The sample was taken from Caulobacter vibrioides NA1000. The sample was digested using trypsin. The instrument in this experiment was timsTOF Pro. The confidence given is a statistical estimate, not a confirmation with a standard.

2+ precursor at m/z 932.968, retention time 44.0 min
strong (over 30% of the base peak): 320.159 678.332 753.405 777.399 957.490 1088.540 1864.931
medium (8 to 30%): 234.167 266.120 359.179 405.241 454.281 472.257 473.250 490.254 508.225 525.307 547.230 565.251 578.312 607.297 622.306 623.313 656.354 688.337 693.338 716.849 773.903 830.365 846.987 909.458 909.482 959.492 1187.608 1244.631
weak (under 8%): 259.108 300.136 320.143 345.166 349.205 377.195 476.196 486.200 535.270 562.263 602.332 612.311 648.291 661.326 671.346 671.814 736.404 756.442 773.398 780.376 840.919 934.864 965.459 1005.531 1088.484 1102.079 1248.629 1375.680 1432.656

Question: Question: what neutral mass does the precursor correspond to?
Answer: 1863.921 Da; that is (m/z − 1.00728) times 2.

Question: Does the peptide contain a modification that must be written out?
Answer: No, nothing to report.

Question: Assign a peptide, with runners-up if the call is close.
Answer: TAFIGMGVMGFPMAGHLK (confident, 99%)

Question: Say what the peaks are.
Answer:
| m/z | ion |
|---|---|
| 454.281 | y4 |
| 525.307 | y5 |
| 656.354 | y6 |
| 753.405 | y7 |
| 957.490 | y9 |
| 1088.540 | y10 |
| 1187.608 | y11 |
| 1244.631 | y12 |
| 1375.680 | y13 |
| 688.337 | y13^2 |
| 716.849 | y14^2 |
| 773.398 | y15^2 |
| 320.159 | b3 |
| 678.332 | b7 |
| 777.399 | b8 |
| 965.459 | b10 |
| 472.257 | b5-H2O |
| 1864.931 | p |
| 300.136 | int. PMA |